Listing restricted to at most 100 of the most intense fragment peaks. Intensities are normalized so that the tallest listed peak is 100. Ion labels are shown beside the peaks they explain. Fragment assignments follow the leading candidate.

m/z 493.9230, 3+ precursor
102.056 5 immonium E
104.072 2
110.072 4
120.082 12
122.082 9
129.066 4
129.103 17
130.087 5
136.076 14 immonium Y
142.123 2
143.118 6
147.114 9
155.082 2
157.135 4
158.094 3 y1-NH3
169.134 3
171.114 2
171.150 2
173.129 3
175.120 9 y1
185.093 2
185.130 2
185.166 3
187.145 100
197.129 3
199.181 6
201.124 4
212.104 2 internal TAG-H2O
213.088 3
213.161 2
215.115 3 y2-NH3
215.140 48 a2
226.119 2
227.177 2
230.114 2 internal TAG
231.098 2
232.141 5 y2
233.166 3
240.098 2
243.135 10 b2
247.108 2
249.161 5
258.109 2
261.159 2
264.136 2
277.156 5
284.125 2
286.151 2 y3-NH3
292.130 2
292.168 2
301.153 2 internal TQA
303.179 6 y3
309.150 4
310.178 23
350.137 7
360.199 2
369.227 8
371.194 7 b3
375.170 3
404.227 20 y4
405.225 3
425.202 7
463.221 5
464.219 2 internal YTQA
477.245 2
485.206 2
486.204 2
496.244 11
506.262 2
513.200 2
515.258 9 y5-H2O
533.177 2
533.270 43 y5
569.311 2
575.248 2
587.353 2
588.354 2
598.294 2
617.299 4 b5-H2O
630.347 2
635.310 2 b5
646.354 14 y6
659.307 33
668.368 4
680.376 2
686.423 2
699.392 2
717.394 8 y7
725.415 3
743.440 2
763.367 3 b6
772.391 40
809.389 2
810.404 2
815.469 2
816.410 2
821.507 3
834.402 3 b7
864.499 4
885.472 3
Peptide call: LEQYTQAIETAGR [very strong]
Modified residues: none | Elemental formula: C63H102N18O23 | Share of listed intensity explained: 34% | Bonds covered: 10 of 12 | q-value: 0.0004

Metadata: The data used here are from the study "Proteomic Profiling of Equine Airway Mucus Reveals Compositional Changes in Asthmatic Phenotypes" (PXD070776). Sampled organism(s): Equus caballus. Sample details: material: airway mucus from bronchoalveolar lavage fluid; extract: Alcian Blue precipitated mucus pellet, FASP tryptic digest. Proteolytic enzyme: trypsin. Recorded with HCD fragmentation (instrument: Q Exactive HF).